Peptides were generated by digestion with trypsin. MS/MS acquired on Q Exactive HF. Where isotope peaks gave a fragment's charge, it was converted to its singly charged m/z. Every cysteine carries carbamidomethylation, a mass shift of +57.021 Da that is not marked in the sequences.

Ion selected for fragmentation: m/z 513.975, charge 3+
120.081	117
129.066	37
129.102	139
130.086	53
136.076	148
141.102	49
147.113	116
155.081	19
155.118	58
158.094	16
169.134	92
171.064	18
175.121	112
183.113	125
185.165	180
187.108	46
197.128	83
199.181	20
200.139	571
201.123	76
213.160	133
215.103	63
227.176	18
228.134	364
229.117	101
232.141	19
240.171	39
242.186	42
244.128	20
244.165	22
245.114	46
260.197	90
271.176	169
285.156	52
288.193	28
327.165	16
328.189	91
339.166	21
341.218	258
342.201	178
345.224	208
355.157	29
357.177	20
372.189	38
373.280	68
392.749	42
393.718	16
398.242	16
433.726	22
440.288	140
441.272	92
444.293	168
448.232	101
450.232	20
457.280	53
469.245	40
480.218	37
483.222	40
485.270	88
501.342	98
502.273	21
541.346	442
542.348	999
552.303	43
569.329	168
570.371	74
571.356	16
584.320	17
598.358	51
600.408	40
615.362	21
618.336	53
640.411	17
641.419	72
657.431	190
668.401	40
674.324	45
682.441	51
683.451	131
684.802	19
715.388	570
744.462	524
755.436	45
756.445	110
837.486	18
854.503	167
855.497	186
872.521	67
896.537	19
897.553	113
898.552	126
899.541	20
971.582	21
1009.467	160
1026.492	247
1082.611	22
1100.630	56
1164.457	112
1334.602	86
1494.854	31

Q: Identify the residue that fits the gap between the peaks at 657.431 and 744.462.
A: The peaks are 87.031 apart, matching serine (S) with residue mass 87.032.

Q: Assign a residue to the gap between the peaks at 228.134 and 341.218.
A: The gap comes to 113.084. The residue that fits is leucine or isoleucine (L/I), residue mass 113.084.

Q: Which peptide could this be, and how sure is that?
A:
1) NILVEVQSGVQLLK - 99%

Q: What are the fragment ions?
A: 147.113 = y1 | 260.197 = y2 | 373.280 = y3 | 501.342 = y4 | 600.408 = y5 | 657.431 = y6 | 744.462 = y7 | 872.521 = y8 | 971.582 = y9 | 1100.630 = y10 | 228.134 = b2 | 341.218 = b3 | 440.288 = b4 | 569.329 = b5 | 668.401 = b6 | 129.102 = y1-H2O | 130.086 = y1-NH3 | 242.186 = y2-H2O | 854.503 = y8-H2O | 855.497 = y8-NH3 | 1082.611 = y10-H2O | 552.303 = b5-NH3 | 200.139 = a2 | 244.128 = internal SGV | 285.156 = internal GVQ | 328.189 = internal VEV | 339.166 = internal EVQ-H2O | 342.201 = internal LVE | 357.177 = internal EVQ | 372.189 = internal VQSG | 398.242 = internal GVQL | 441.272 = internal LVEV

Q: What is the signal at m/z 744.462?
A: Ion y7 is the peak at m/z 744.462: the last 7 residues (SGVQLLK), charge 1+.

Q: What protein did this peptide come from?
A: (thale cress) hypothetical protein (AT9943_LOCUS9821, A0A7G2EET5), residues 248 to 261 (shared; other genes: 5).

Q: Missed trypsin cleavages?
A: No missed cleavages.